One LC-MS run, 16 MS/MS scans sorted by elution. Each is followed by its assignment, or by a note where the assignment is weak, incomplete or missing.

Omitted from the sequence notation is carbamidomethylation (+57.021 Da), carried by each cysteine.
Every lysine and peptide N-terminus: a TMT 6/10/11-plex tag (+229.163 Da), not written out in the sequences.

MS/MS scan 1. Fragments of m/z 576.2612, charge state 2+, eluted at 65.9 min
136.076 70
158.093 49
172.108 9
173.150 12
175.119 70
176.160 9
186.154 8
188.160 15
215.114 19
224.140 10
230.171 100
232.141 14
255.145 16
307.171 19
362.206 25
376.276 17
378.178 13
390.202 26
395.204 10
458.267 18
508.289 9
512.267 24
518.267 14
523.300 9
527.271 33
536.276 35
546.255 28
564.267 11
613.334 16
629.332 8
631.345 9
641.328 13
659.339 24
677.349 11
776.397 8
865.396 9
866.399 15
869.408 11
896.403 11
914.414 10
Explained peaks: y1 = 175.119, y2 = 232.141, y3 = 395.204, y4 = 508.289, b1 = 390.202, y1-NH3 = 158.093, y2-NH3 = 215.114, y3-NH3 = 378.178, b3-H3PO4 = 546.255, b4-H3PO4 = 659.339, a1 = 362.206, p-H3PO4^2 = 527.271, imm Y = 136.076, intact tag = 230.171
Proposed peptides:
  CSS[+79.9663]LYGR - likely
  CS[+79.9663]SLYGR - unlikely

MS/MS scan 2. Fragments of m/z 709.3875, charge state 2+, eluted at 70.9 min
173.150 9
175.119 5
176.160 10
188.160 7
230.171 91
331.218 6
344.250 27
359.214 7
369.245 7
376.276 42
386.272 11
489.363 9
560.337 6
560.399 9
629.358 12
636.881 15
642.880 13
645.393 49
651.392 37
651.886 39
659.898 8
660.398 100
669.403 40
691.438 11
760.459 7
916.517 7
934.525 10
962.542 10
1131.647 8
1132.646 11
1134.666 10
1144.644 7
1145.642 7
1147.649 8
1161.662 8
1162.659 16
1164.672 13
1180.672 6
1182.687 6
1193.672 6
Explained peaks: y1 = 376.276, y2 = 489.363, y3 = 560.399, y4 = 691.438, b1 = 386.272, b3 = 560.337, y5-H3PO4 = 760.459, y7-H3PO4 = 934.525, b4-H3PO4 = 629.358, p-H3PO4^2 = 660.398, intact tag = 230.171
Proposed peptides:
  RSSS[+79.9663]MALK - confident
Precursor mass error: +2.7 ppm
Share of listed intensity explained: 43%
Cleavages seen: 6 of 7

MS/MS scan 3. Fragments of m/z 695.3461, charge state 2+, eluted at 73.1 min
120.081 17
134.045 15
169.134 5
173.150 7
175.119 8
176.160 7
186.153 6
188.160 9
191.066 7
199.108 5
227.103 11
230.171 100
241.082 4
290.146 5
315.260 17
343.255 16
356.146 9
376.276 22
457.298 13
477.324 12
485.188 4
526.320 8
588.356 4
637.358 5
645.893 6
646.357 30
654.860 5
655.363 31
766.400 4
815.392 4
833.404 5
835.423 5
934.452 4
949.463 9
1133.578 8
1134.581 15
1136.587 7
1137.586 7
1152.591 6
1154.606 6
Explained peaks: y1 = 376.276, y2 = 477.324, y4 = 766.400, b1 = 343.255, b2 = 457.298, y3-H2O = 588.356, y5-H3PO4 = 835.423, y6-H3PO4 = 949.463, b3-H3PO4 = 526.320, b5-H3PO4 = 815.392, a1 = 315.260, p-H3PO4^2 = 646.357, intact tag = 230.171
Proposed peptides:
  LNS[+79.9663]CETK - confident
Precursor mass error: -0.0 ppm
Share of listed intensity explained: 52%
Cleavages seen: 5 of 6

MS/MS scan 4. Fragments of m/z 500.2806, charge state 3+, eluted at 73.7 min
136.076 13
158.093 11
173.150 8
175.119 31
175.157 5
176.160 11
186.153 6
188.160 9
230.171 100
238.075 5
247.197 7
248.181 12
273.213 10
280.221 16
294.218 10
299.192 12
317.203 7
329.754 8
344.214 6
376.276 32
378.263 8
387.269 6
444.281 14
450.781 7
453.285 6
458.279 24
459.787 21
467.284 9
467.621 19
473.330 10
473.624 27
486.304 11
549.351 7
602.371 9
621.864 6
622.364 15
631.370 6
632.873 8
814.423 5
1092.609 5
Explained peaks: y1 = 175.119, y4 = 486.304, b1^2 = 294.218, y1-NH3 = 158.093, y7-H3PO4 = 814.423, b3-H3PO4^2 = 378.263, b4-H3PO4^2 = 458.279, p-H3PO4^3 = 467.621, intact tag = 230.171
Proposed peptides:
  KVS[+79.9663]CPLTR - probable
  KVSCPLT[+79.9663]R - unlikely
Precursor mass error: +3.7 ppm
Share of listed intensity explained: 41%
Cleavages seen: 3 of 7

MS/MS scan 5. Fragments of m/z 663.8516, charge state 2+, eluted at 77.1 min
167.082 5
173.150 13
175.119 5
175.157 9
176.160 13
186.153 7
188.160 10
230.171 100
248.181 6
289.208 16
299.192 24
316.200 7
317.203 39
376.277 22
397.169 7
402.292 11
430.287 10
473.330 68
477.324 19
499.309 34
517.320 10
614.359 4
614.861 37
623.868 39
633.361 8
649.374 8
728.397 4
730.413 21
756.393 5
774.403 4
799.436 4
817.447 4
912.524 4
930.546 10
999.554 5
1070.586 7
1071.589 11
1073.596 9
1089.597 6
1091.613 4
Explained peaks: y1 = 376.277, y2 = 473.330, y3 = 633.361, y4 = 730.413, b1 = 317.203, b2 = 430.287, y5-H3PO4 = 799.436, y6-H3PO4 = 912.524, b3-H3PO4 = 499.309, b5-H3PO4 = 756.393, a1 = 289.208, a2 = 402.292, p-H3PO4^2 = 614.861, intact tag = 230.171
Proposed peptides:
  SIS[+79.9663]PCPK - probable
Precursor mass error: +5.0 ppm
Share of listed intensity explained: 60%
Cleavages seen: 6 of 6

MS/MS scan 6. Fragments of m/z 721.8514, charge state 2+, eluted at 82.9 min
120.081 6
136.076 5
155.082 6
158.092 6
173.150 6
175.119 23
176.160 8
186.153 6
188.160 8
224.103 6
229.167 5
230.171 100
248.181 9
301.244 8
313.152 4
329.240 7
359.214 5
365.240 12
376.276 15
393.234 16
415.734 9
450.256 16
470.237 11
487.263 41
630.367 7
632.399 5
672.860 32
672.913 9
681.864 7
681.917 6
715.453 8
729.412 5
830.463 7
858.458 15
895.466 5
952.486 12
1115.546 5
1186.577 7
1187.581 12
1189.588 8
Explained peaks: y1 = 175.119, y5 = 487.263, b1 = 393.234, b2 = 450.256, y1-NH3 = 158.092, y5-NH3 = 470.237, y9-H3PO4 = 895.466, y10-H3PO4 = 952.486, b5-H3PO4 = 729.412, b6-H3PO4 = 858.458, a1 = 365.240, p-H3PO4^2 = 672.860, int. GP = 155.082, int. PGSA = 313.152, imm Y = 136.076, intact tag = 230.171
Proposed peptides:
  YGPLS[+79.9663]EPGSAR - confident
Precursor mass error: +5.3 ppm
Share of listed intensity explained: 63%
Cleavages seen: 4 of 10

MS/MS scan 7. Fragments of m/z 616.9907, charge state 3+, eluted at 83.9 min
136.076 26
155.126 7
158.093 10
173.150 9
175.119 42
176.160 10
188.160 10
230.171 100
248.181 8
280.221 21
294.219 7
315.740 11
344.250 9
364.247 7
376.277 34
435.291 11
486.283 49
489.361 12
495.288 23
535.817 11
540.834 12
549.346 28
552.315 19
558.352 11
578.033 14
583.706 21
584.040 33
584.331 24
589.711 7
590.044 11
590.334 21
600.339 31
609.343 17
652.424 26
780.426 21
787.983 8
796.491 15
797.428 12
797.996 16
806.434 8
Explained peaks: y1 = 175.119, y4 = 552.315, y6 = 780.426, b1^2 = 294.219, y1-NH3 = 158.093, b3-H3PO4^2 = 364.247, b5-H3PO4^2 = 486.283, b6-H3PO4^2 = 535.817, b7-H3PO4^2 = 600.339, p-H3PO4^3 = 584.331, imm Y = 136.076, intact tag = 230.171
Proposed peptides:
  KAS[+79.9663]EDVEYTLR - confident
Precursor mass error: +3.6 ppm
Share of listed intensity explained: 45%
Cleavages seen: 4 of 10

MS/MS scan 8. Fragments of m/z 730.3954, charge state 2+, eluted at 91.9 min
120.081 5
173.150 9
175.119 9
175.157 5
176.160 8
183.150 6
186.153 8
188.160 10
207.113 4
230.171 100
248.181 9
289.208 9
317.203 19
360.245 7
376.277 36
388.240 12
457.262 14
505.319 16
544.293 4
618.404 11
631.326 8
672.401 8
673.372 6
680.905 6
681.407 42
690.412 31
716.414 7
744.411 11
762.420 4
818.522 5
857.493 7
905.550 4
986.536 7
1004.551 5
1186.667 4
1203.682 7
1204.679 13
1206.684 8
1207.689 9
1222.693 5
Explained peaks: y1 = 376.277, y2 = 505.319, y3 = 618.404, y5 = 818.522, y6 = 905.550, b1 = 317.203, b2 = 388.240, b3-H3PO4 = 457.262, b4-H3PO4 = 544.293, b5-H3PO4 = 631.326, b6-H3PO4 = 744.411, b7-H3PO4 = 857.493, b8-H3PO4 = 986.536, a1 = 289.208, a2 = 360.245, p-H3PO4^2 = 681.407, intact tag = 230.171
Proposed peptides:
  SAS[+79.9663]SSLLEK - probable
Precursor mass error: +1.8 ppm
Share of listed intensity explained: 63%
Cleavages seen: 7 of 8

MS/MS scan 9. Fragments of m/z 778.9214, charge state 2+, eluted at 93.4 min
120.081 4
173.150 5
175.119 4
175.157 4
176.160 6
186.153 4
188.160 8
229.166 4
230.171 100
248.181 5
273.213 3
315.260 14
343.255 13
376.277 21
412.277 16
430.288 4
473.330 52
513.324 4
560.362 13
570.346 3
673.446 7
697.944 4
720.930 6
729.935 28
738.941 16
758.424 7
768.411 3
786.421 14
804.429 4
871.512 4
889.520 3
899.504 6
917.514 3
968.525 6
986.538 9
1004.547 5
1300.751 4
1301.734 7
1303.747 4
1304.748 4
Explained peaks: y1 = 376.277, y2 = 473.330, y3 = 560.362, y4 = 673.446, y6 = 889.520, b1 = 343.255, b2 = 430.288, y6-H2O = 871.512, b2-H2O = 412.277, b3-H3PO4 = 513.324, b4-H3PO4 = 570.346, b6-H3PO4 = 786.421, b7-H3PO4 = 899.504, b8-H3PO4 = 986.538, a1 = 315.260, p-H3PO4^2 = 729.935, intact tag = 230.171
Proposed peptides:
  LST[+79.9663]GSELSPK - likely
  LS[+79.9663]TGSELSPK - unlikely
  LSTGS[+79.9663]ELSPK - unlikely

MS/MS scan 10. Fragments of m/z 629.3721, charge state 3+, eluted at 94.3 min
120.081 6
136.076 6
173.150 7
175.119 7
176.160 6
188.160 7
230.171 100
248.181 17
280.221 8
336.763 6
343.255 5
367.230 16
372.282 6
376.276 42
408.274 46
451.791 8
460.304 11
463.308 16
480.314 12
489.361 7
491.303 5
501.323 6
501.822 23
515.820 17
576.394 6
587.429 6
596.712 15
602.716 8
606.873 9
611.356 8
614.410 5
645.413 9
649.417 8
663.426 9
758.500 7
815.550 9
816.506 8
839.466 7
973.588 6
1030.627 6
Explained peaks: y1 = 376.276, y2 = 463.308, y3 = 576.394, b1 = 587.429, b3 = 815.550, b3^2 = 408.274, b4^2 = 451.791, b5 = 1030.627, b5^2 = 515.820, y4-H3PO4 = 645.413, y5-H3PO4 = 758.500, y7-H3PO4 = 973.588, b7-H3PO4^2 = 606.873, p-H3PO4^3 = 596.712, intact tag = 230.171
Proposed peptides:
  KLDSQIS[+79.9663]LSK - confident
Precursor mass error: +2.7 ppm
Share of listed intensity explained: 58%
Cleavages seen: 7 of 9

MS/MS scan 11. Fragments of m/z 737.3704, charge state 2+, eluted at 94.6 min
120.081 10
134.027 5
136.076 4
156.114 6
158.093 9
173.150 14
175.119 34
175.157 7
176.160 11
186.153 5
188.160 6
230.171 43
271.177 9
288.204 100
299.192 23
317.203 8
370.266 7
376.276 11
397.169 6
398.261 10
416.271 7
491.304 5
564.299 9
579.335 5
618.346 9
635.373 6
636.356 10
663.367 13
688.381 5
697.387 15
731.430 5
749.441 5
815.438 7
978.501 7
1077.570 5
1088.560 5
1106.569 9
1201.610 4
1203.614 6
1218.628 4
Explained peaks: y1 = 175.119, y2 = 288.204, y7 = 815.438, y8 = 978.501, y9 = 1077.570, b1 = 397.169, y1-NH3 = 158.093, y2-NH3 = 271.177, b2-H3PO4 = 398.261, b4-H3PO4 = 618.346, b5-H3PO4 = 731.430, b8-H3PO4 = 1088.560, p-H3PO4^2 = 688.381, imm Y = 136.076, intact tag = 230.171
Proposed peptides:
  S[+79.9663]VYGLQNDIR - confident
Precursor mass error: +2.4 ppm
Share of listed intensity explained: 55%
Cleavages seen: 5 of 9

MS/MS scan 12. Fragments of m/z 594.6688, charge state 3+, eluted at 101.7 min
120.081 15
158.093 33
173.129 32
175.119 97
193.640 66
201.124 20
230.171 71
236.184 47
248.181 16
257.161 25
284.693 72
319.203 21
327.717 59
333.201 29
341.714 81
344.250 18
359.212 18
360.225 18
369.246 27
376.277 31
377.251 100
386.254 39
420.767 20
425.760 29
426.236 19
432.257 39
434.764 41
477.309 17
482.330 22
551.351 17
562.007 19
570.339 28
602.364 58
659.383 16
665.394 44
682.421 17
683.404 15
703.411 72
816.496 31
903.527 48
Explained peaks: y1 = 175.119, y4 = 432.257, y6 = 602.364, y7 = 703.411, y8 = 816.496, y9 = 903.527, b1^2 = 193.640, y1-NH3 = 158.093, y2-NH3 = 257.161, b2-NH3 = 482.330, b3-H3PO4^2 = 284.693, b4-H3PO4 = 682.421, b4-H3PO4^2 = 341.714, b6-H3PO4^2 = 434.764, b9-H3PO4^2 = 570.339, p-H3PO4^3 = 562.007, int. SL-CO = 173.129, int. SL = 201.124, intact tag = 230.171
Proposed peptides:
  RLS[+79.9663]NVSLTGLGTVR - confident
Precursor mass error: +4.6 ppm
Share of listed intensity explained: 59%
Cleavages seen: 7 of 13

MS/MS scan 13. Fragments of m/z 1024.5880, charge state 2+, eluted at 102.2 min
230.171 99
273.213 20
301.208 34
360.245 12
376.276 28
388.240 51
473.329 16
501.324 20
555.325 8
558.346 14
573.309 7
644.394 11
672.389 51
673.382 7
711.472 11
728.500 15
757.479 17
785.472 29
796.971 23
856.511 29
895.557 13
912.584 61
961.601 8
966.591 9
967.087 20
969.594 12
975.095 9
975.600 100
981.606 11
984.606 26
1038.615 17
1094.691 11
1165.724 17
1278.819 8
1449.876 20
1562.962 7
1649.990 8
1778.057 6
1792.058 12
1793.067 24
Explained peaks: y1 = 376.276, y4 = 728.500, y6 = 912.584, b1 = 301.208, b2 = 388.240, b3 = 501.324, b4 = 558.346, b5 = 672.389, b6 = 785.472, b7 = 856.511, b8 = 969.594, y4-NH3 = 711.472, y6-NH3 = 895.557, y7-H3PO4 = 981.606, y8-H3PO4 = 1094.691, y9-H3PO4 = 1165.724, y10-H3PO4 = 1278.819, y12-H3PO4 = 1449.876, y13-H3PO4 = 1562.962, y14-H3PO4 = 1649.990, b9-H3PO4 = 1038.615, a1 = 273.213, a2 = 360.245, a3 = 473.329, a5 = 644.394, a6 = 757.479, p-H3PO4^2 = 975.600, intact tag = 230.171
Proposed peptides:
  ASIGNIALS[+79.9663]PSPVRK - confident
Precursor mass error: +0.9 ppm
Share of listed intensity explained: 82%
Cleavages seen: 11 of 14

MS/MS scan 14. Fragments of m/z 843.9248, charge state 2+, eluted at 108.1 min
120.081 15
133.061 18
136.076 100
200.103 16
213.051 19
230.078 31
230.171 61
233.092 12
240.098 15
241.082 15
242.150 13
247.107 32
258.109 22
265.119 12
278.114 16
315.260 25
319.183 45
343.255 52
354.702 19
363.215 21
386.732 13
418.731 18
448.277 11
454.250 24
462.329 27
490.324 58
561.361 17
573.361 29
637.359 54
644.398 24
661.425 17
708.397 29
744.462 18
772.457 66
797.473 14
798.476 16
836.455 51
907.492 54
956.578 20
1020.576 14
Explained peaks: y1 = 133.061, y2 = 247.107, b1 = 343.255, b2 = 490.324, b3 = 637.359, b4 = 708.397, b5 = 836.455, b6 = 907.492, b7 = 1020.576, y2-NH3 = 230.078, b3-CH4SO = 573.361, b4-CH4SO = 644.398, b5-CH4SO = 772.457, b7-CH4SO = 956.578, a1 = 315.260, a2 = 462.329, int. AQ = 200.103, int. QE-H2O = 240.098, int. LQ = 242.150, int. QE = 258.109, int. YN = 278.114, imm F = 120.081, imm Y = 136.076, intact tag = 230.171
Proposed peptides:
  LFM[+15.9949]AQALQEYNN - confident
Precursor mass error: +3.8 ppm
Share of listed intensity explained: 74%
Cleavages seen: 9 of 11

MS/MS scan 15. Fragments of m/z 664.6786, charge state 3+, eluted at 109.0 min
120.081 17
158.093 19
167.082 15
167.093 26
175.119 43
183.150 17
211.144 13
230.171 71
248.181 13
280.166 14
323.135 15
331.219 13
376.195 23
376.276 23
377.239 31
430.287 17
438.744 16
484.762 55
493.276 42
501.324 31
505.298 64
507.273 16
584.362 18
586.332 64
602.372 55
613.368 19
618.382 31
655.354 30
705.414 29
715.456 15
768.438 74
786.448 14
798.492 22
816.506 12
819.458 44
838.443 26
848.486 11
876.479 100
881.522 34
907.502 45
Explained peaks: y1 = 175.119, y4 = 376.195, y6 = 586.332, b1 = 377.239, b2 = 505.298, b3 = 618.382, b4 = 705.414, b5 = 819.458, b6 = 876.479, b7^2 = 507.273, y1-NH3 = 158.093, y7-H3PO4 = 655.354, y8-H3PO4 = 768.438, y9-H3PO4 = 881.522, a6 = 848.486, int. PL-CO = 183.150, int. PL = 211.144, imm F = 120.081, intact tag = 230.171
Proposed peptides:
  FQLSNGHLLS[+79.9663]PLGSGR - probable
Precursor mass error: -2.7 ppm
Share of listed intensity explained: 59%
Cleavages seen: 10 of 15

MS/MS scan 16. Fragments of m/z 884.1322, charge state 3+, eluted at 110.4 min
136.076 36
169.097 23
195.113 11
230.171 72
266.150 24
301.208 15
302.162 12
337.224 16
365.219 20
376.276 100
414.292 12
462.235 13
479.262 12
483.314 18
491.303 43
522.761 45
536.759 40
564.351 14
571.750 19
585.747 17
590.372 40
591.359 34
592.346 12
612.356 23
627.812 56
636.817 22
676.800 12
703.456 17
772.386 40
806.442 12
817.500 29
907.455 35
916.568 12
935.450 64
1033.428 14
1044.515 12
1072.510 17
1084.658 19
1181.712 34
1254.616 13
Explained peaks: y1 = 376.276, y2 = 491.303, y3 = 590.372, y4 = 703.456, y5 = 817.500, y6 = 916.568, y8 = 1084.658, y9 = 1181.712, y9^2 = 591.359, b1 = 301.208, b2 = 414.292, b6 = 1033.428, b7^2 = 585.747, b3-H3PO4 = 483.314, b4-H3PO4 = 612.356, b5-H3PO4 = 772.386, b6-H3PO4 = 935.450, b7-H3PO4 = 1072.510, b7-H3PO4^2 = 536.759, b9-H3PO4^2 = 636.817, b9-H2O^2 = 676.800, int. PA = 169.097, int. PP = 195.113, int. PPA = 266.150, int. VPPA = 365.219, int. PPAVN = 479.262, int. PPAVNL = 592.346, imm Y = 136.076, intact tag = 230.171
Proposed peptides:
  ALS[+79.9663]ECYHLSVPPAVNLVDK - confident
Precursor mass error: +3.9 ppm
Share of listed intensity explained: 77%
Cleavages seen: 12 of 18

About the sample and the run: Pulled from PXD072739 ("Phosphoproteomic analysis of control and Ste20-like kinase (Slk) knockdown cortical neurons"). The analysed material came from Mus musculus. The study asks which phosphorylation sites in mouse cortical neurons depend on the kinase SLK. Cultured neurons were transduced with control or shRNA against Slk lentivirus (5 replicates each), TMT10plex-labelled, combined, phospho-enriched and fractionated, so each run holds all conditions mixed. Sample details: material: cultured cortical neurons; time: 14-15 days in vitro; medium: Basal Medium Eagle with B-27, FBS, glucose, L-glutamine; extract: phosphopeptide enrichment; mixed conditions: control vector (channels 126-128C) and Slk knockdown shRNA (channels 129N-131). Digestion: trypsin. These are HCD spectra acquired on Q Exactive.